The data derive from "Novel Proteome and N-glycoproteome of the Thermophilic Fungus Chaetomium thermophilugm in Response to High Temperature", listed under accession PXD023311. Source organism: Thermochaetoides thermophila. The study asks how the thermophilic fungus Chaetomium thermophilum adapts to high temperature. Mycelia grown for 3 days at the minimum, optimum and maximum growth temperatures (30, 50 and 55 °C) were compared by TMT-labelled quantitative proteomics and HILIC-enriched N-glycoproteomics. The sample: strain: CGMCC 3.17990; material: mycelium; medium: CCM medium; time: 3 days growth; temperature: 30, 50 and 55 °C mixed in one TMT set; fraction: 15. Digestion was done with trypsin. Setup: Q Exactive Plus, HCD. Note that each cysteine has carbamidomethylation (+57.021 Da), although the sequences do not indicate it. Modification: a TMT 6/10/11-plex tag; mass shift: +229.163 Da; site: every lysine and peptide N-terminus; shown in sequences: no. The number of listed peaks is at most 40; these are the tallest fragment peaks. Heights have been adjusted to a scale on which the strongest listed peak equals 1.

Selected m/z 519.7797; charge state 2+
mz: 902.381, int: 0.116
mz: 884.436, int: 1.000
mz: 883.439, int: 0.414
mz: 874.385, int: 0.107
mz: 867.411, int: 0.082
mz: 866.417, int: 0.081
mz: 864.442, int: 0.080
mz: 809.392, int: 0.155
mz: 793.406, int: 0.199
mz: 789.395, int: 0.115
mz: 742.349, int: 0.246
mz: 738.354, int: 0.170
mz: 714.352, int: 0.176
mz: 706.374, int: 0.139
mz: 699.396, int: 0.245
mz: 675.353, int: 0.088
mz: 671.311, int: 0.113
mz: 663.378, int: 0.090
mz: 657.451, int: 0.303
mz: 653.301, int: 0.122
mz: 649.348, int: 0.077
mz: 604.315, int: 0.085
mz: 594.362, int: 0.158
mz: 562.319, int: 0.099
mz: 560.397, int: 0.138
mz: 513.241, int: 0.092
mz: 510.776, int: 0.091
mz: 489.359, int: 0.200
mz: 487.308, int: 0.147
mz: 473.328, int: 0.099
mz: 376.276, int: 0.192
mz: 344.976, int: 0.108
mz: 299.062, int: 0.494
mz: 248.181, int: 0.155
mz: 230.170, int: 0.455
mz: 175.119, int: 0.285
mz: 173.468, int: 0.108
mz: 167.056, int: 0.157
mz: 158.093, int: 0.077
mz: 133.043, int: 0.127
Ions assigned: y1-NH3+ at 158.093; y1+ at 175.119; intact tag at 230.170; precursor-H2O++ at 510.776; b4+ at 562.319; b5+ at 649.348; b6+ at 706.374; y8+ at 738.354; b7+ at 793.406; b8+ at 864.442
Possible peptides:
1. AGGFSGSAR, 99%
Mods: only the fixed ones
Chemical formula: C41[13C]4H72N13[15N]O14
Calculated monoisotopic mass: 1037.5457 Da
Mass error: -0.8 ppm
Cleavages seen: 6 of 8
Taxon: Chaetomium thermophilum
Precursor neutral mass: 1037.545 Da
Order not fixed by the main ion series: G2-F4